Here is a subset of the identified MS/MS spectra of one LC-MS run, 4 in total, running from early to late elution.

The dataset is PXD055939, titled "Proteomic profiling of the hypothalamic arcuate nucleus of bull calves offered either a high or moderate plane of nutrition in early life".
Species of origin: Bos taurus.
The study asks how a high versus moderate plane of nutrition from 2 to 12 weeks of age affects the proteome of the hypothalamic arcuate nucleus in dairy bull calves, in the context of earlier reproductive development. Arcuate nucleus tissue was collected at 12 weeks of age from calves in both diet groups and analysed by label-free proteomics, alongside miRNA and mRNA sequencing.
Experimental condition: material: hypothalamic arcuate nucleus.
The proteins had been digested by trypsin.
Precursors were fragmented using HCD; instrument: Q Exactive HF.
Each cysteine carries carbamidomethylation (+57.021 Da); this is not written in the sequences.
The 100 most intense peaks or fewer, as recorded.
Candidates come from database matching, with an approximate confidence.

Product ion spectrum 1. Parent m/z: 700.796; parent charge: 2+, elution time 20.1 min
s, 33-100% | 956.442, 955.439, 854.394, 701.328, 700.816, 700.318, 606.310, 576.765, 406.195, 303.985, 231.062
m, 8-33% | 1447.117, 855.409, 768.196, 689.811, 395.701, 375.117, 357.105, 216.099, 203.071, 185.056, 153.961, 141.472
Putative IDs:
1. DDSGATTM(ox)SIGSDK 0.90
Chemical formula: C53H89N15O27S
Calculated mass: 1399.5773 Da
Bonds covered: 6 of 13
From protein: Coiled-coil domain-containing protein 43 (CCDC43, A0AAF6DMA0)
Observed mass: 1399.577 Da
Assignments: 216.099: internal-SGA; 231.062: b2; 357.105: b4-H2O; 375.117: b4; 406.195: y4; 576.765: y12-H2O 2+; 606.310: y6; 854.394: y8; 955.439: y9; 956.442: y9 isotope

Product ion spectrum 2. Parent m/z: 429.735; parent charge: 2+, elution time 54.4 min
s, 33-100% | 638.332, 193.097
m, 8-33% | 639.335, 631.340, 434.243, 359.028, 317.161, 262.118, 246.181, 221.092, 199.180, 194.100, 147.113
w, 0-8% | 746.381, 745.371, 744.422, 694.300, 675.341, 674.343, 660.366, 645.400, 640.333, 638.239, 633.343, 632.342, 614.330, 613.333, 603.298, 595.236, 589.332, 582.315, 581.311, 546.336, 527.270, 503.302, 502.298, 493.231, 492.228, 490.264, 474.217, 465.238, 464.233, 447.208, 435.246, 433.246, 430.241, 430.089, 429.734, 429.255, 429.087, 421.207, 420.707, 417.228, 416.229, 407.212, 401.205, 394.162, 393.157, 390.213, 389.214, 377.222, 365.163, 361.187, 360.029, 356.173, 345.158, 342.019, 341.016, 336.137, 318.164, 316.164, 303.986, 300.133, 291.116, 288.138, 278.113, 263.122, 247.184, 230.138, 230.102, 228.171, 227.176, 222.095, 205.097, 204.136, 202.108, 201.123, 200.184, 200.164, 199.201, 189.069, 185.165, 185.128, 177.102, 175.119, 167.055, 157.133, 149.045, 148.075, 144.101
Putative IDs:
1. IAFHWGK 0.90
Chemical formula: C43H59N11O8
Calculated mass: 857.4548 Da
Bonds covered: 6 of 6
From protein: Receptor-type tyrosine-protein phosphatase zeta (PTPRZ1, F1MGK5)
Observed mass: 857.455 Da
Assignments: 147.113: y1; 157.133: a2; 185.128: b2; 204.136: y2; 390.213: y3; 429.734: precursor 2+; 527.270: y4; 674.343: y5; 675.341: y5 isotope; 745.371: y6; 746.381: y6 isotope
Likely also present: GYGFGMVK/2 at m/z 429.71, with 221.092: b2; 246.181: y2; 278.113: b3; 377.222: y3; 434.243: y4; 581.311: y5; 638.332: y6

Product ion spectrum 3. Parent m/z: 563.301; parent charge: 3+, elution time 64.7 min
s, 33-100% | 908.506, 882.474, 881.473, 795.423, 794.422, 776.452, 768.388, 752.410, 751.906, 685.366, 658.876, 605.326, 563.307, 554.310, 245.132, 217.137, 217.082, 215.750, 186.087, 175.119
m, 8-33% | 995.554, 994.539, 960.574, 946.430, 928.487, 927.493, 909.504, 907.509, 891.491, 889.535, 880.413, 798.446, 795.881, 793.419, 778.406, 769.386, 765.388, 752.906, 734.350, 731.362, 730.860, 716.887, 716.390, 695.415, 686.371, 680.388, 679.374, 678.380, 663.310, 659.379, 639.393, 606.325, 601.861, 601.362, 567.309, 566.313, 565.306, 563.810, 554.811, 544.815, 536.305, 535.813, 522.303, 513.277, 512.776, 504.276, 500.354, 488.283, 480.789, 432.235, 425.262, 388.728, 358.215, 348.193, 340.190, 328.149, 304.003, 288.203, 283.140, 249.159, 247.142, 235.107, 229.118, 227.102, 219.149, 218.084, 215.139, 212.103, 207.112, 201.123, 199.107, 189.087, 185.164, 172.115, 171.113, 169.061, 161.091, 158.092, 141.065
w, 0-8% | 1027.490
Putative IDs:
1. ANADDLQALHTLHLR 0.99
Chemical formula: C72H118N24O23
Calculated mass: 1686.8802 Da
Bonds covered: 12 of 14
From protein: Calpain-5 (CAPN5, F1MQD1)
Observed mass: 1686.881 Da
Assignments: 158.092: a2; 169.061: b2-NH3; 175.119: y1; 186.087: b2; 288.203: y2; 388.728: y6 2+; 425.262: y3; 480.789: y8 2+; 535.813: y9-H2O 2+; 536.305: y9-NH3 2+; 544.815: y9 2+; 601.362: y10 2+; 601.861: y10 2+ isotope; 639.393: y5; 658.876: y11 2+; 659.379: y11 2+ isotope; 716.390: y12 2+; 716.887: y12 2+ isotope; 751.906: y13 2+; 752.410: y13 2+ isotope; 752.906: y13 2+ 2nd isotope; 776.452: y6; 889.535: y7; 960.574: y8
Likely also present: MLLYTEVTR/2 at m/z 563.30, with 245.132: b2; 358.215: b3; 504.276: y4; 605.326: y5; 768.388: y6; 881.473: y7

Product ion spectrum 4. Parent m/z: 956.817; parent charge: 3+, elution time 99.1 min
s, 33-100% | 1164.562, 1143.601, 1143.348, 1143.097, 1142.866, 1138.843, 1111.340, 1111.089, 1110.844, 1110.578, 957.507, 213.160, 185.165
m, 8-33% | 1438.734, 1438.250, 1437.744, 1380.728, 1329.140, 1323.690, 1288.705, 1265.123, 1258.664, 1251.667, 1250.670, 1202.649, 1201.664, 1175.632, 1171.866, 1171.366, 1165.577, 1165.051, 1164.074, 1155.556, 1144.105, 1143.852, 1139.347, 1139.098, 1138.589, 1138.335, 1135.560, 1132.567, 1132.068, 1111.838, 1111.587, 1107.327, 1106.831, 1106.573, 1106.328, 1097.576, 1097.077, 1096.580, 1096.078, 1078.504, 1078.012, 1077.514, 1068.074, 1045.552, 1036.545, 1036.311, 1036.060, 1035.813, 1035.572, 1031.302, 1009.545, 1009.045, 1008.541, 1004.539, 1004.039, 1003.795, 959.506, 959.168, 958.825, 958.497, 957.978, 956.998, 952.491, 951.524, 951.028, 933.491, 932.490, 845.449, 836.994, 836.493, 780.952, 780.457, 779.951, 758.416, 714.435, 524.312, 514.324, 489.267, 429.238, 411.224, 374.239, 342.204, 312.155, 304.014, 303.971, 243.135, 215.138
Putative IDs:
1. VLESIGVQM(ox)DENTLHEILNEVDLNK 0.90
Chemical formula: C122H202N32O45S
Calculated mass: 2867.4223 Da
Bonds covered: 8 of 24
From protein: Glycerol-3-phosphate dehydrogenase, mitochondrial (GPD2, A6QLU1)
Observed mass: 2867.429 Da
Assignments: 185.165: a2; 213.160: b2; 342.204: b3; 374.239: y3; 411.224: b4-H2O; 429.238: b4; 489.267: y4; 524.312: b5-H2O; 1077.514: y18-NH3 2+; 1078.012: y18-NH3 2+ isotope; 1132.068: b20-H2O 2+; 1132.567: b20-H2O 2+ isotope; 1135.560: y19 2+; 1155.556: y20-NH3 2+; 1164.074: y20 2+; 1323.690: y11